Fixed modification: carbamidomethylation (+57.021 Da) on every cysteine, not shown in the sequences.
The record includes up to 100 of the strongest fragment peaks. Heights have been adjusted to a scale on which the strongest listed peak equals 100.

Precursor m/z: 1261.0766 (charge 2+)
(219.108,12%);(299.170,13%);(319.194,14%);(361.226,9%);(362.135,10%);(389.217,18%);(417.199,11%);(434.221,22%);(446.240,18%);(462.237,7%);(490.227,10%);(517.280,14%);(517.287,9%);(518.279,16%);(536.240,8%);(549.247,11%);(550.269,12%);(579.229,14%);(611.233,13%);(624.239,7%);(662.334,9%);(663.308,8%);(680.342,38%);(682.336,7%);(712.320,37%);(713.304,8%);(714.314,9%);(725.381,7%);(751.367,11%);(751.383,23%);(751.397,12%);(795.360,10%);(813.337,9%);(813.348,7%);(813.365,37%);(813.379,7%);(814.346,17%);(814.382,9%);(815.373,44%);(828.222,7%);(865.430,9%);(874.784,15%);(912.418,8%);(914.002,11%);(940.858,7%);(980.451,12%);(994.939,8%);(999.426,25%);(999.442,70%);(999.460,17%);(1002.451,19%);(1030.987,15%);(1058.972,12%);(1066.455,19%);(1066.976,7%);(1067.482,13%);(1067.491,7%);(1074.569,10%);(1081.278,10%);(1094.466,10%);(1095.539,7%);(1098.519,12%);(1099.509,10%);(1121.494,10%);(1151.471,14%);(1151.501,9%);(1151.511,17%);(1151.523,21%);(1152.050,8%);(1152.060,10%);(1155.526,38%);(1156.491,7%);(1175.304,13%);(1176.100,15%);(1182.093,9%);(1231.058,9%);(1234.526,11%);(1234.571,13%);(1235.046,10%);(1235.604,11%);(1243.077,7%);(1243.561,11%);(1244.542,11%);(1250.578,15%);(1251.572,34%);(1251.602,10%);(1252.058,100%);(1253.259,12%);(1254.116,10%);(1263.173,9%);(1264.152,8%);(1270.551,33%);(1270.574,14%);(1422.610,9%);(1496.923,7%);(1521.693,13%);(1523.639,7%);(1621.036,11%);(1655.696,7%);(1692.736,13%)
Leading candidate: AFK[Carbamyl]QYANDNGVDGVWTYDDATK
Confidence in the match: probable, 85%
Modified residues: carbamylation on K3
Formula: C111H157N29O39
Calculated monoisotopic mass: 2520.1193 Da
Precursor mass error: +7.7 ppm
Share of listed intensity explained: 35%
Protein match: Immunoglobulin G-binding protein G (spg, P06654)
Measured neutral mass: 2520.139 Da
Fragment ions: 319.194 (y3), 417.199 (y4-NH3), 434.221 (y4), 518.279 (b4), 549.247 (y5), 712.320 (y6), 795.360 (y7-H2O), 813.365 (y7), 999.442 (y8), 1002.451 (y18^2+), 1066.455 (y19^2+), 1098.519 (y9), 1155.526 (y10), 1234.526 (b11-NH3), 1251.572 (b11), 1252.058 (precursor-H2O^2+), 1270.551 (y11), 1523.639 (y14-NH3), 1655.696 (y15)

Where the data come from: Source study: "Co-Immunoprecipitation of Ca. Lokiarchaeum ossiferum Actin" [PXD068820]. This sample is of Candidatus Lokiarchaeum ossiferum origin. The peptides come from proteins digested with trypsin. Acquisition instrument: timsTOF HT.